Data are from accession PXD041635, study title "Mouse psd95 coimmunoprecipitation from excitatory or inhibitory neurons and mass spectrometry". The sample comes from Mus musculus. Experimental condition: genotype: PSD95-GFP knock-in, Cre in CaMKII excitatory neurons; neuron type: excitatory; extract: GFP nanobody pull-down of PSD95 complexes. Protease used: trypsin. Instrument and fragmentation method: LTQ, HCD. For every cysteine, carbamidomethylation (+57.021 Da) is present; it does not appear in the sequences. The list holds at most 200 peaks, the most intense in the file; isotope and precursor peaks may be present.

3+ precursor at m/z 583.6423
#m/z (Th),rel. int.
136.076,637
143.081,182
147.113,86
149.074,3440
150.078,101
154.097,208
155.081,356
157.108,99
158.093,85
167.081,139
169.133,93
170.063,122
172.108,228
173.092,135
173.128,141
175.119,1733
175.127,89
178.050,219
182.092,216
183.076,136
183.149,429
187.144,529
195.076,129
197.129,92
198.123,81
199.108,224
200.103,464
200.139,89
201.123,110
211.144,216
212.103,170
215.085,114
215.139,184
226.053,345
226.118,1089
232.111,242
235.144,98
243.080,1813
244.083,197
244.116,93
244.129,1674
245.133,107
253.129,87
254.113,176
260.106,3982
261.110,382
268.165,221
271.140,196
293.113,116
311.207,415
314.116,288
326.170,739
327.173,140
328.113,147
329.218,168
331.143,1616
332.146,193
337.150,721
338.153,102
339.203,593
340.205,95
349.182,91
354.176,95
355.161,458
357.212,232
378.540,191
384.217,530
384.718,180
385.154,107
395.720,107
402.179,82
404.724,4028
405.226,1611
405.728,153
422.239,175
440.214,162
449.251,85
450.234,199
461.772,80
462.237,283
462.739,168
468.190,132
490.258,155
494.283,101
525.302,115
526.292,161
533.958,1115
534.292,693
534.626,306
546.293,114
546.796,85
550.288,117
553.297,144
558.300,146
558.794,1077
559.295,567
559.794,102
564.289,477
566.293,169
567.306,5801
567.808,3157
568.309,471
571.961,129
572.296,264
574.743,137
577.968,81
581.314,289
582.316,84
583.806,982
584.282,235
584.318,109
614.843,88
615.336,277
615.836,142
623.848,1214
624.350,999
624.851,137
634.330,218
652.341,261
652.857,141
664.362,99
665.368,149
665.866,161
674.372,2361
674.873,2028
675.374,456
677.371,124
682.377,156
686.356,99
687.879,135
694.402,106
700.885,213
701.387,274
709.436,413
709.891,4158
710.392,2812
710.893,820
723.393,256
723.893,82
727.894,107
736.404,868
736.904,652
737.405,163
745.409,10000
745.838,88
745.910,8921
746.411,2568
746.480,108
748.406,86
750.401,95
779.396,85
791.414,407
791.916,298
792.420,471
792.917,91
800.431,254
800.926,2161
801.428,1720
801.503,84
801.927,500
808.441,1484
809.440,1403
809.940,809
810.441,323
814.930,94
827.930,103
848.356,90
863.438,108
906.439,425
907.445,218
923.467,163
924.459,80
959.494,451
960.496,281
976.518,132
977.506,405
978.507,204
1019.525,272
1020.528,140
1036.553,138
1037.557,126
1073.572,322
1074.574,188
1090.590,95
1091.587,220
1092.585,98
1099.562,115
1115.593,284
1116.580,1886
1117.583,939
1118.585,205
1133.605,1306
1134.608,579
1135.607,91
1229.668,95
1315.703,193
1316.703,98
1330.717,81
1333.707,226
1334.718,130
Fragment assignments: y1 = 175.12 | y3 = 494.28 | y4 = 581.31 | y5 = 694.40 | y6 = 808.44 | y6²⁺ = 404.72 | y7 = 923.47 | y7²⁺ = 462.24 | y8 = 1036.55 | y9 = 1133.61 | y9²⁺ = 567.31 | y10²⁺ = 623.85 | y11²⁺ = 674.37 | y12²⁺ = 709.89 | y13²⁺ = 745.41 | b2 = 260.11 | b3 = 331.14 | b4 = 402.18 | y1-H2O = 157.11 | y1-NH3 = 158.09 | y4-NH3 = 564.29 | y5-NH3 = 677.37 | y6-NH3 = 791.41 | y6-H2O²⁺ = 395.72 | y7-NH3 = 906.44 | y8-NH3 = 1019.53 | y9-H2O = 1115.59 | y9-NH3 = 1116.58 | y9-H2O²⁺ = 558.30 | y9-NH3²⁺ = 558.79 | y10-NH3 = 1229.67 | y10-H2O²⁺ = 614.84 | y10-NH3²⁺ = 615.34 | y11-NH3 = 1330.72 | y11-H2O²⁺ = 665.37 | y12-H2O²⁺ = 700.89 | y13-H2O²⁺ = 736.40 | y14-H2O²⁺ = 800.43 | y14-NH3²⁺ = 800.93 | b2-NH3 = 243.08 | b3-NH3 = 314.12 | b4-NH3 = 385.15 | b14-NH3²⁺ = 779.40 | a2 = 232.11 | prec-NH3³⁺ = 577.97 | int(AA) = 143.08 | int(AT-H2O) = 155.08 | int(QA-CO) = 172.11 | int(AT) = 173.09 | int(IS-CO) = 173.13 | int(LP-CO) = 183.15 | int(TL-CO) = 187.14 | int(TL-H2O) = 197.13 | int(QA) = 200.10 | int(IS) = 201.12 | int(LP) = 211.14 | int(TL) = 215.14 | int(AAT-H2O) = 226.12 | int(AAT) = 244.13 | int(QAA) = 271.14 | int(PLD) = 326.17 | int(AATL) = 357.21 | int(PLDN) = 440.21 | int(PLDNI) = 553.30 | imm(Y) = 136.08 | b2-NH3 isotope = 244.08 | int(AAT) isotope = 245.13 | b2 isotope = 261.11 | int(PLD) isotope = 327.17 | b3 isotope = 332.15 | y6²⁺ isotope = 405.23 | y6²⁺ 2nd isotope = 405.73 | y7²⁺ isotope = 462.74 | y9-NH3²⁺ isotope = 559.30 | y9-NH3²⁺ 2nd isotope = 559.79 | y9²⁺ isotope = 567.81 | y9²⁺ 2nd isotope = 568.31 | y4 isotope = 582.32 | y10-NH3²⁺ isotope = 615.84 | y10²⁺ isotope = 624.35 | y10²⁺ 2nd isotope = 624.85 | y11-H2O²⁺ isotope = 665.87 | y11²⁺ isotope = 674.87 | y11²⁺ 2nd isotope = 675.37 | y12-H2O²⁺ isotope = 701.39 | y12²⁺ isotope = 710.39 | y12²⁺ 2nd isotope = 710.89 | y13-H2O²⁺ isotope = 736.90 | y13-H2O²⁺ 2nd isotope = 737.41 | y13²⁺ isotope = 745.91 | y13²⁺ 2nd isotope = 746.41 | y14-NH3²⁺ isotope = 801.43 | y14-NH3²⁺ 2nd isotope = 801.93 | y6 isotope = 809.44 | y6 2nd isotope = 810.44 | y7-NH3 isotope = 907.45 | y8-NH3 isotope = 1020.53 | y8 isotope = 1037.56 | y9-NH3 isotope = 1117.58 | y9-NH3 2nd isotope = 1118.59 | y9 isotope = 1134.61 | y9 2nd isotope = 1135.61
Sequence: MQAATLPLDNISYRR
Est. probability: 0.99
Could also be: -
Elemental formula: C75H125N23O23S; Backbone bonds with an ion: 12 of 14; Observed mass: 1747.905 Da; Residues the ladder does not order: M1-Q2, Y13-R14